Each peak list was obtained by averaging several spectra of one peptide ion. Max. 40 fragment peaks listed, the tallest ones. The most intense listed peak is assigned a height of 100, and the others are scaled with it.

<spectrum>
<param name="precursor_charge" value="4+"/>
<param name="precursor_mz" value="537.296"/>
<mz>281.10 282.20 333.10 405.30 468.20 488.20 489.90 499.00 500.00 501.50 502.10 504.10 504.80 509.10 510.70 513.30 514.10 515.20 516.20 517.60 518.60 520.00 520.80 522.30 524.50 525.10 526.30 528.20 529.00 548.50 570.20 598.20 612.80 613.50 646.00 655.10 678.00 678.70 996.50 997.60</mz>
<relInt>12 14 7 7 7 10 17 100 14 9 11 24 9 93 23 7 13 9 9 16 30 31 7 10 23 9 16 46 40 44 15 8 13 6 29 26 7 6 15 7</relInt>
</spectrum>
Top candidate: NPVKPQSSNVVPGTSHIGSIK
Probability correct: 99%
Chemical formula: C93H156N28O30
Monoisotopic mass: 2145.1542 Da
Matched intensity: 37%
Source protein: Serine/threonine-protein kinase ppk21 (ppk21, Q9Y7J6)
Protein positions: 30-50
Residues the ladder does not order: P2-V3, P5-S8, P12-K21
Peak labels:
499.00,y_10 2+
548.50,y_11 2+
646.00,y_19 3+ or y_13-H2O 2+
655.10,y_13 2+
489.90,y_10-H2O 2+
526.30,b_10 2+
996.50,y_10
570.20,y_17 3+
612.80,y_18 3+
598.20,y_12 2+
678.00,y_20 3+
997.60,y_10 iso1

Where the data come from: Taxon: Schizosaccharomyces pombe. Precursor fragmentation: CID. Fragment m/z values are accurate only to about 0.5.